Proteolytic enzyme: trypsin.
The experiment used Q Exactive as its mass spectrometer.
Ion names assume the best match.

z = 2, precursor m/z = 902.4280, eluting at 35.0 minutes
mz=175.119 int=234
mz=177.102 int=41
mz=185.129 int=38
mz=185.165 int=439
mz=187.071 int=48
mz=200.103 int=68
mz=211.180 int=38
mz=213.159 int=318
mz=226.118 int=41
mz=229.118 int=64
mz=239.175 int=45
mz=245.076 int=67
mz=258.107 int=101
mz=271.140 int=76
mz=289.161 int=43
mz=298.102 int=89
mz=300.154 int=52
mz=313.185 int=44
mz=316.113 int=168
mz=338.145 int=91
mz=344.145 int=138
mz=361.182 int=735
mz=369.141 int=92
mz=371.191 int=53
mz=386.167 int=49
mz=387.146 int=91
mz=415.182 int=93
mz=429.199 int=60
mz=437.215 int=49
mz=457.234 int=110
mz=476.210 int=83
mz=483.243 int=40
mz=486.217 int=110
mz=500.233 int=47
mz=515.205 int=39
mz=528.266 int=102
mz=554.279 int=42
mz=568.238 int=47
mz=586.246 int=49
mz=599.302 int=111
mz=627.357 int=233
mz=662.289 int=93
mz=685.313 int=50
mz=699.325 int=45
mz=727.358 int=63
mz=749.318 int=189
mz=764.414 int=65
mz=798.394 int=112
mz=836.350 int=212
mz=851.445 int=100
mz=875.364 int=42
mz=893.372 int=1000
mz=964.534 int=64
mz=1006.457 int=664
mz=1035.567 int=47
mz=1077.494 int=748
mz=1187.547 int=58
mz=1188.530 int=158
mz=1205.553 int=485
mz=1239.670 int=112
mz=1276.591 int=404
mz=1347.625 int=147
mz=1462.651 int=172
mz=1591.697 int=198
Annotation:
175.12	y1
185.13	int AL
185.17	a2
187.07	int DA
200.10	int AQ
213.16	b2
229.12	int VE
245.08	int ED
258.11	int DAA
271.14	int AAQ
298.10	int EDA-H2O
313.19	int QAL
316.11	int EDA
344.15	int VED
361.18	y3
386.17	int DAAQ
415.18	int VEDA
476.21	y4
528.27	b5
599.30	b6
662.29	y5
727.36	b7
749.32	y6
798.39	b8
836.35	y7
875.36	y8-H2O
893.37	y8
1006.46	y9
1077.49	y10
1187.55	y11-H2O
1188.53	y11-NH3
1205.55	y11
1276.59	y12
1347.63	y13
1462.65	y14
1591.70	y15
Likeliest peptide: IVEDAAQALGSSWDGER
Estimated confidence: near certain, 99%
Molecular formula: C76H118N22O29 | Error: -1.1 ppm | Share of listed intensity explained: 80% | Bond coverage: 14 of 16 | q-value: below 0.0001 | Measured neutral mass: 1802.841 Da | Order taken from the database: I1-V2, G15-E16